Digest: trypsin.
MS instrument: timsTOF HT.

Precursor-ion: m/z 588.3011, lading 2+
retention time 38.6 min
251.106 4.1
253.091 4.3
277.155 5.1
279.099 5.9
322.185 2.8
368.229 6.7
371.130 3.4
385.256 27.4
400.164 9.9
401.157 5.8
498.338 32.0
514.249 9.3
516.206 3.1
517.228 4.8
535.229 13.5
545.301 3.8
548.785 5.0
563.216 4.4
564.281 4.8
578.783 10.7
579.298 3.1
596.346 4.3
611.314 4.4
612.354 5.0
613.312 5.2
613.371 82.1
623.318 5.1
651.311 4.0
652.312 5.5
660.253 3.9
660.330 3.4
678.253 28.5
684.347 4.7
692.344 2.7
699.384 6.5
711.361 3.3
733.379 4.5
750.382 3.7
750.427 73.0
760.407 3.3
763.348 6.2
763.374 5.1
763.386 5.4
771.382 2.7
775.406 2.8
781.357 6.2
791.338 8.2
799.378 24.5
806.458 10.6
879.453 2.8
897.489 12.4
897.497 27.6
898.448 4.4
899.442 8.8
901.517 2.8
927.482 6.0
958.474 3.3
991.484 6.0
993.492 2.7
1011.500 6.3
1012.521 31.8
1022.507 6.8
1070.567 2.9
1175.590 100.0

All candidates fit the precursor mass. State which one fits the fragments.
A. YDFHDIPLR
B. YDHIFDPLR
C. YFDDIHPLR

Choice A, YDFHDIPLR. Matched fragment ions of the b and y series: 9 for A, 5 for B and 4 for C.

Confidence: 99%
Fragment assignments: 251.106 a2, 279.099 b2, 368.229 y3-NH3, 385.256 y3, 400.164 internal DFH, 498.338 y4, 579.298 prec-H2O 2+, 596.346 y5-NH3, 613.371 y5, 678.253 b5, 750.427 y6, 763.348 a6, 791.338 b6, 897.497 y7, 1012.521 y8, 1175.590 prec